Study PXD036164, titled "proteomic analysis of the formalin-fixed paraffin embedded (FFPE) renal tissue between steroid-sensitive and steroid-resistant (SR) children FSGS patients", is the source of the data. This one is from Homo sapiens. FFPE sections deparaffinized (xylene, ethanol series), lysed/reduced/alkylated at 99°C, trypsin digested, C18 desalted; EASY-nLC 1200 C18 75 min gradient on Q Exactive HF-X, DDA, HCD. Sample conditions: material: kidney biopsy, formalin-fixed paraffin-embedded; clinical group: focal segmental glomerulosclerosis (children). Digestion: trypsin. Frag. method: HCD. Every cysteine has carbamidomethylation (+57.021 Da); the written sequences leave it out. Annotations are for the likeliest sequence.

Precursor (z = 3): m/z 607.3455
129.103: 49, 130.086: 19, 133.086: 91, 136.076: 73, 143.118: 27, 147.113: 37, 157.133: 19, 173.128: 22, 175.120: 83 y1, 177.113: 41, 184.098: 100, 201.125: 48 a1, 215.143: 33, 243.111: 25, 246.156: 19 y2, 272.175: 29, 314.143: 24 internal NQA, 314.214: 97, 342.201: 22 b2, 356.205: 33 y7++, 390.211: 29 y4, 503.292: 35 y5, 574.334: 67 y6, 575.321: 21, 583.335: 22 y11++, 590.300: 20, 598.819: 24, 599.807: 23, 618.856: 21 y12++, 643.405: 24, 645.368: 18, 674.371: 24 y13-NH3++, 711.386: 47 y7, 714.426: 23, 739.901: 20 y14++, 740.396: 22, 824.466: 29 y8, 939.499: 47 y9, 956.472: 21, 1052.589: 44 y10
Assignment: K(succ)LNQALLDLHALGSAR
P(correct): 0.90
Runners-up: none close
PTMs: succinylation on K1
Chemical formula: C79H134N24O25
Monoisotopic mass: 1818.9952 Da
Intensity explained: 42%
Cleavages seen: 12 of 15
From protein: Ferritin light chain (FTL, P02792)
Protein positions: 106-121
Protein's organism: Homo sapiens
Neutral mass: 1819.015 Da
Stretches of unproven order: K1-L2, N3-Q4, G13-S14